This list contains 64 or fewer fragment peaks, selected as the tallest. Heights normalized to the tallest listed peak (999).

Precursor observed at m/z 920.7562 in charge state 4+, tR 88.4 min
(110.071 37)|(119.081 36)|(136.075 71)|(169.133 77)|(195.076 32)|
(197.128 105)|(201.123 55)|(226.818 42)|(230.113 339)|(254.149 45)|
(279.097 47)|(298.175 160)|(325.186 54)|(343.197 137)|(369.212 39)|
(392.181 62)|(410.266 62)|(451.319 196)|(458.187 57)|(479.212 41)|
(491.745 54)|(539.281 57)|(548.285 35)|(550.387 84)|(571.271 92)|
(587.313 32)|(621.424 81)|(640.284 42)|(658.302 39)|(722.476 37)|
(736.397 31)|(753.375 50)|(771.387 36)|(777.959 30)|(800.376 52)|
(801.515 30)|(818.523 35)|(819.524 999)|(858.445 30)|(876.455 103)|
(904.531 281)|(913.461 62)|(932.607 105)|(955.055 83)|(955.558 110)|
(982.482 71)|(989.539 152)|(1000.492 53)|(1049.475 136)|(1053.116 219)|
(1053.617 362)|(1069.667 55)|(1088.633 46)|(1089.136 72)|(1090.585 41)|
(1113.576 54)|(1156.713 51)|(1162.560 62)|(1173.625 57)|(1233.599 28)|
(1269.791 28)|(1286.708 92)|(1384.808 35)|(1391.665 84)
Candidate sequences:
  TQLPSGSELSLYDIAPVTPGVAVDLSHIPTAVK[TMTpro]: 0.99
Theoretical neutral mass: 3679.0045 Da
Mass error: -2.4 ppm
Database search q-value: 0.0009
Measured neutral mass: 3678.996 Da
Stretches of unproven order: T1-Q2, P4-E8, Y12-D13, P16-V17, P19-V21, A22-V23, L25-S26
Fragment annotation: {"451.319": "y1", "550.387": "y2", "621.424": "y3", "722.476": "y4", "819.524": "y5", "410.266": "y5²⁺", "932.607": "y6", "1069.667": "y7", "1269.791": "y9", "1384.808": "y10", "777.959": "y12²⁺", "904.531": "y15²⁺", "955.055": "y16²⁺", "1053.116": "y18²⁺", "1088.633": "y19²⁺", "230.113": "b2", "343.197": "b3", "800.376": "b8", "913.461": "b9", "1000.492": "b10", "1113.576": "b11", "1391.665": "b13", "801.515": "y5-H2O", "325.186": "b3-H2O", "982.482": "b10-H2O", "169.133": "PV-CO internal", "197.128": "PV internal", "201.123": "LS internal", "254.149": "PGV internal", "279.097": "YD internal", "298.175": "LPS internal", "369.212": "APVT internal", "392.181": "LYD internal", "458.187": "PSGSE internal", "479.212": "SLYD internal", "539.281": "PGVAVD internal", "571.271": "PSGSEL internal", "110.071": "Imm-H", "136.075": "Imm-Y", "955.558": "y16²⁺ isotope", "1053.617": "y18²⁺ isotope", "1089.136": "y19²⁺ isotope"}

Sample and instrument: The enzyme used for digestion was trypsin. Data were collected on Orbitrap Fusion Lumos.